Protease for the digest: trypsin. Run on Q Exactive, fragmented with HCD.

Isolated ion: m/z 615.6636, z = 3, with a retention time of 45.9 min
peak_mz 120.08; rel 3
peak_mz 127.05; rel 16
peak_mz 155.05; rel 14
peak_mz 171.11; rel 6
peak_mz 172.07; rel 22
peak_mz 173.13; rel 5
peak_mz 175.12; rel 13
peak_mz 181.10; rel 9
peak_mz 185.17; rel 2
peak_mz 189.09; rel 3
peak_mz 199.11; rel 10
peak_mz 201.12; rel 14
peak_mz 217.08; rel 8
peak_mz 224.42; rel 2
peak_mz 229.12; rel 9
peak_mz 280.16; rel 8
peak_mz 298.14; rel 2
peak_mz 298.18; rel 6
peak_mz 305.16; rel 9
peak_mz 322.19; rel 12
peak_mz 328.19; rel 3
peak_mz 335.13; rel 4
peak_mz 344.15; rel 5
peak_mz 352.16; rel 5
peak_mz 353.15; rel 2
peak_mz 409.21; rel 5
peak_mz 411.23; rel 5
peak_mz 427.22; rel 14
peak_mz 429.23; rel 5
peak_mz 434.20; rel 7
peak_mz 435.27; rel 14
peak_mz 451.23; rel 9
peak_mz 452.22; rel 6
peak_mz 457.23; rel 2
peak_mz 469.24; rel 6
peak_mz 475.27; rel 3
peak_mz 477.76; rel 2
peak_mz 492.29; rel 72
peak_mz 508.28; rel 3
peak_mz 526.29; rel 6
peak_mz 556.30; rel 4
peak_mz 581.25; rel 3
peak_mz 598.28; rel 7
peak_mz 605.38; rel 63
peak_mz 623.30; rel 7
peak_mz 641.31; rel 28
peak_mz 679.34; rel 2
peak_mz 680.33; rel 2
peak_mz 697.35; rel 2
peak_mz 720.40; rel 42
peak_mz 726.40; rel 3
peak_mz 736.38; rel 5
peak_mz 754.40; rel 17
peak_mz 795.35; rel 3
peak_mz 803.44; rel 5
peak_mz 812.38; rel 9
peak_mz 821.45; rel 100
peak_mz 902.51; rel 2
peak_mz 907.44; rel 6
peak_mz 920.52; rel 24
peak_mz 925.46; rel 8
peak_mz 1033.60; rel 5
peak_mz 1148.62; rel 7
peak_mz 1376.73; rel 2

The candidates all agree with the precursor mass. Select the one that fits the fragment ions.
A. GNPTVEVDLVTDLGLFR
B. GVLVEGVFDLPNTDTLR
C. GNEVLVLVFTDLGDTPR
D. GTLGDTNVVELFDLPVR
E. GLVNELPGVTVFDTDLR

GNPTVEVDLVTDLGLFR, choice A. Match counts for b and y ions: 18 for A, 1 for B, 2 for C, 1 for D and 2 for E.

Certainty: firm, 99%
Fragment ions:
mz,ion
175.12,y1
322.19,y2
435.27,y3
492.29,y4
605.38,y5
720.40,y6
821.45,y7
411.23,y7²⁺
920.52,y8
1033.60,y9
1148.62,y10
1376.73,y12
172.07,b2
469.24,b5
598.28,b6
697.35,b7
812.38,b8
925.46,b9
305.16,y2-NH3
475.27,y4-NH3
803.44,y7-H2O
902.51,y8-H2O
155.05,b2-NH3
352.16,b4-H2O
353.15,b4-NH3
451.23,b5-H2O
452.22,b5-NH3
581.25,b6-NH3
679.34,b7-H2O
680.33,b7-NH3
795.35,b8-NH3
907.44,b9-H2O
171.11,int. LG
173.13,int. TV-CO
181.10,int. PT-H2O
189.09,int. TD-CO
199.11,int. PT
201.12,int. TV
217.08,int. TD
229.12,int. VE
280.16,int. PTV-H2O
298.18,int. PTV
328.19,int. VEV
344.15,int. EVD
427.22,int. PTVE
429.23,int. TVEV
457.23,int. EVDL
526.29,int. PTVEV
641.31,int. PTVEVD
120.08,imm. F